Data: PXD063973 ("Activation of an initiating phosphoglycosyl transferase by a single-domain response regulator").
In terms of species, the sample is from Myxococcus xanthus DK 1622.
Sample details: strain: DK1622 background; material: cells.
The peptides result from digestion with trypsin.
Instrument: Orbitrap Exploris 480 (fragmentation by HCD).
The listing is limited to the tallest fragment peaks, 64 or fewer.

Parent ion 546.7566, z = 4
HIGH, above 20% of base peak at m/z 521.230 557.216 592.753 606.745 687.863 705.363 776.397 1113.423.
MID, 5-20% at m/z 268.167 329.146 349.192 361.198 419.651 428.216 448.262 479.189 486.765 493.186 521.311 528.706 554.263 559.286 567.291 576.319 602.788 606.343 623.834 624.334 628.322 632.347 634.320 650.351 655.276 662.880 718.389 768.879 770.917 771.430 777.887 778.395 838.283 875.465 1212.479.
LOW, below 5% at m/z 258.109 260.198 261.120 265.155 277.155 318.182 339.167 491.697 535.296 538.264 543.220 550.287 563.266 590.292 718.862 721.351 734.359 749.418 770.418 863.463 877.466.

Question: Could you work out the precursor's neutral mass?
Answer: The neutral mass is 2182.997 Da, from (m/z − 1.00728) × 4.

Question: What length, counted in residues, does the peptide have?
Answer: 20 residues in total.

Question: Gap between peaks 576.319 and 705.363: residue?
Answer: Taking the difference yields 129.044, in agreement with glutamate (E), residue mass 129.043.

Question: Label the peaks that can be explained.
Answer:
349.192	y3 +MAK
448.262	y4 +V
576.319	y5 +Q
705.363	y6 +E
776.397	y7 +A
875.465	y8 +V
486.765	y9^2 +P
419.651	b7^2
493.186	b8^2 +F
528.706	b9^2 +A
1113.423	b10 +G
557.216	b10^2
1212.479	b11 +V
606.745	b11^2
655.276	b12^2 +P
559.286	y5-NH3
258.109	int. EQ
268.167	int. PVA
329.146	int. AEQ
428.216	int. VAEQ
624.334	int. PVAEQV

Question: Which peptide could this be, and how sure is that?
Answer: GMDHHEMFAGVPVAEQVMAK
Posterior probability: 99%
Other candidates: none in contention
Likely co-fragmented peptide: ELEHFKEPDPVNVEFNLK, 4+, precursor 546.78. Ions: y2 260.198, y4 521.311, y5 650.351, y6 749.418, y7 863.463